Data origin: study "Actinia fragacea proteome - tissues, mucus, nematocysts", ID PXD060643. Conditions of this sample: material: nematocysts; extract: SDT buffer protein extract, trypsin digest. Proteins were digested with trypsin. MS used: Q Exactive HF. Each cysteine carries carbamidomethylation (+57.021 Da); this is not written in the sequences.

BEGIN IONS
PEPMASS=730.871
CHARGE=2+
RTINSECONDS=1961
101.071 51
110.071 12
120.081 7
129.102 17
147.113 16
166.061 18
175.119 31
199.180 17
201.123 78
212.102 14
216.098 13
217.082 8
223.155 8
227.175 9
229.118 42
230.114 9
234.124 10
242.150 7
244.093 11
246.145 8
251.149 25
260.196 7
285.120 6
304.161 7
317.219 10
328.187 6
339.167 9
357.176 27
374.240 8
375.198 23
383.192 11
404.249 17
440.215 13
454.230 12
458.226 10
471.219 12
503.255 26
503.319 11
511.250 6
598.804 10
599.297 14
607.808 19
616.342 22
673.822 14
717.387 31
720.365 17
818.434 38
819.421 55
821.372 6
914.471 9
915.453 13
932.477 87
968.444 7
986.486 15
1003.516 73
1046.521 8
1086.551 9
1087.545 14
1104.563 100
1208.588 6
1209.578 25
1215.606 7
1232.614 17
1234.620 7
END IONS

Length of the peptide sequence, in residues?
13 residues.

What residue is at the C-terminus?
Arginine (R).

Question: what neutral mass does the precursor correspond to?
A neutral mass of 1459.727 Da follows from (m/z − 1.00728) × 2.

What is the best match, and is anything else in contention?
1) DLQTANTTLQAER [99%]

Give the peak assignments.
- 175.12: y1 +R
- 304.16: y2 +E
- 375.20: y3 +A
- 503.26: y4 +Q
- 616.34: y5 +L
- 717.39: y6 +T
- 818.43: y7 +T
- 932.48: y8 +N
- 1003.52: y9 +A
- 1104.56: y10 +T
- 1232.61: y11 +Q
- 229.12: b2 +DL
- 357.18: b3 +Q
- 458.23: b4 +T
- 914.47: y8-H2O
- 915.45: y8-NH3
- 986.49: y9-NH3
- 1087.55: y10-NH3
- 607.81: y11-H2O 2+
- 339.17: b3-H2O
- 440.22: b4-H2O
- 511.25: b5-H2O
- 201.12: a2
- 212.10: internal QT-H2O
- 216.10: internal NT
- 230.11: internal QT
- 242.15: internal LQ
- 101.07: immonium Q

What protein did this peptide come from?
Dynactin subunit 1 (LOC116291280, A0A6P8HNU3, Actinia tenebrosa), residues 380 to 392.

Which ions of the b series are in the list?
b2, b3 and b4.

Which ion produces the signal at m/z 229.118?
The m/z 229.118 peak is b2, meaning the first 2 residues (DL), charge 1+.

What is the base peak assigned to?
The peak at m/z 1104.563 comes from y10, that is, the last 10 residues (TANTTLQAER), charge 1+.